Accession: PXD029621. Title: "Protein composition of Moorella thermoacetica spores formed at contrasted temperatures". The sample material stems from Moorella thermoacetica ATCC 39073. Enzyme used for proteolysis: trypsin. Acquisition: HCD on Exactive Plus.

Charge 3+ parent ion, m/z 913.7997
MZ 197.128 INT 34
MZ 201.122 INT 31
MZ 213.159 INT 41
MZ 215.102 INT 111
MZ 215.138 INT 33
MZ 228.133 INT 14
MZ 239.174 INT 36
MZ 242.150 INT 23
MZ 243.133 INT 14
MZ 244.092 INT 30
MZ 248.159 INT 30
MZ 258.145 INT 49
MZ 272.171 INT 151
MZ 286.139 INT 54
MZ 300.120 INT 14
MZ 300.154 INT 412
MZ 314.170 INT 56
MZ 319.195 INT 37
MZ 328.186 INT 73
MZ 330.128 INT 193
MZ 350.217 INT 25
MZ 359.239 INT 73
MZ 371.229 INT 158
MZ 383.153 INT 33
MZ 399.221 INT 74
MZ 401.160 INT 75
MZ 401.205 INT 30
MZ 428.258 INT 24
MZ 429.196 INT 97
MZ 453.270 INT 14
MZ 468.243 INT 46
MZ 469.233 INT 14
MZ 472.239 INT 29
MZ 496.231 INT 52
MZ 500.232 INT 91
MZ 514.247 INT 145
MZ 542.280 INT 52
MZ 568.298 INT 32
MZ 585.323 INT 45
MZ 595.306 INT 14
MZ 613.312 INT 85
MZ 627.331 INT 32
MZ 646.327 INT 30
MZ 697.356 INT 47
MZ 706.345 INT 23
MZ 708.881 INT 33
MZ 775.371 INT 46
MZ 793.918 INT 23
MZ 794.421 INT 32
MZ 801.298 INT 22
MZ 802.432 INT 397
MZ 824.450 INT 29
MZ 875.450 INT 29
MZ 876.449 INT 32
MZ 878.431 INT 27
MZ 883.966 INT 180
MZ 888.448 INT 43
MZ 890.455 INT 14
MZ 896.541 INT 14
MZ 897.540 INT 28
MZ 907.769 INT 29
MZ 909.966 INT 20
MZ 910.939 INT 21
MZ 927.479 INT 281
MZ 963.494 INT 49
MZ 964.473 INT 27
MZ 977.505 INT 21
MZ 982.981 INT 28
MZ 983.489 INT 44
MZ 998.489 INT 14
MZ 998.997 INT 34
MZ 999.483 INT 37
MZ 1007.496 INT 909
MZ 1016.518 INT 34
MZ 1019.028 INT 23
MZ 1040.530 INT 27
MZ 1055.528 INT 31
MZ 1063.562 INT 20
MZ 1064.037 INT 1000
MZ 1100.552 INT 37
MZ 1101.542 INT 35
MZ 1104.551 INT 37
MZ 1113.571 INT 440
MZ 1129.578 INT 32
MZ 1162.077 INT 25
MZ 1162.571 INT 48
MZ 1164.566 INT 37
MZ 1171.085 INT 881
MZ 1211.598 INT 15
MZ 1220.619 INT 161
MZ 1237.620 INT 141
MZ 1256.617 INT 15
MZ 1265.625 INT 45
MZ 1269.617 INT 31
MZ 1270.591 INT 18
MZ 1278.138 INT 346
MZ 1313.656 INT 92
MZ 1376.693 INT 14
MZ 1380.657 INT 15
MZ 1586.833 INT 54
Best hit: LADVDVIC[+57.0215]SYPIRPYTGIMSELAR, 0.99
Precursor error: +0.0 ppm
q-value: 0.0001
Peaks accounted for: internal-VI (213.159), internal-DV (215.102), internal-EL-CO (215.138), internal-EL (243.133), internal-ADV (286.139), b3 (300.154), internal-VDV (314.170), internal-DVI (328.186), internal-DVD (330.128), y3 (359.239), a4 (371.229), b4 (399.221), internal-DVDV (429.196), b5 (514.247), a6 (585.323), b6-H2O (595.306), b6 (613.312), y14-NH3++ (793.918), y14-NH3++ 13C (794.421), y14++ (802.432), y15-NH3++ (875.450), y15++ (883.966), y16++ (927.479), y9 (977.505), y17-H2O++ (998.489), y17++ (1007.496), y18-NH3++ (1055.528), y18++ (1064.037), y19++ (1113.571), y20-H2O++ (1162.077), y20-NH3++ (1162.571), y20++ (1171.085), y21++ (1220.619), y11 (1237.620), y22-NH3++ (1269.617), y22++ (1278.138), y23++ (1313.656), y12-NH3 (1376.693), y14-NH3 (1586.833)